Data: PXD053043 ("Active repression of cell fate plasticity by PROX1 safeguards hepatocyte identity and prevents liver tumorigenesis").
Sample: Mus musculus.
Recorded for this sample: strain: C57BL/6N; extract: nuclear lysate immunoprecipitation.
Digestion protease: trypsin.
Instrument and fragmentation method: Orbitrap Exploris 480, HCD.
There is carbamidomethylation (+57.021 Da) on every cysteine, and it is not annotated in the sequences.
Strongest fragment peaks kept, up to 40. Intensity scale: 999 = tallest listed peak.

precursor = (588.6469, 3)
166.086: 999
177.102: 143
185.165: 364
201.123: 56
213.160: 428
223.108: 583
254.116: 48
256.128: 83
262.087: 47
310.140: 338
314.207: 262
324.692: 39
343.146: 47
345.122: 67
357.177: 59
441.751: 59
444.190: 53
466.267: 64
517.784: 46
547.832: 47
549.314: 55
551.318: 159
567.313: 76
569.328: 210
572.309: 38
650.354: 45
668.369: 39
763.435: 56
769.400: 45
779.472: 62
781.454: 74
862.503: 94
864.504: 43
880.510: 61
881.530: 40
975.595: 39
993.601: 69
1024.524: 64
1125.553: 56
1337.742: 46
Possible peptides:
* LVTPTPGLTLTCTVSGF, probable, 85%
* LVTPTGPLTLTCTVSGF, outside chance, 15%
Modified residues: only the fixed ones
Precursor mass error: +0.8 ppm
Share of listed intensity explained: 70%
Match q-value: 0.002
Observed mass: 1762.919 Da
Specificity: one end was not made by the enzyme
Residues whose order the peaks leave open: L1-V2, P4-L8, T11-V14
Annotated peaks for the leading candidate:
166.086,y1
223.108,y2
213.160,b2
185.165,a2
310.140,y3
314.207,b3
862.503,b9-H2O
256.128,internal-TPG
567.313,internal-PTPGLT
993.601,b10
466.267,internal-PTPGL
779.472,b8
880.510,b9
201.123,internal-VT
262.087,internal-TC
975.595,b10-H2O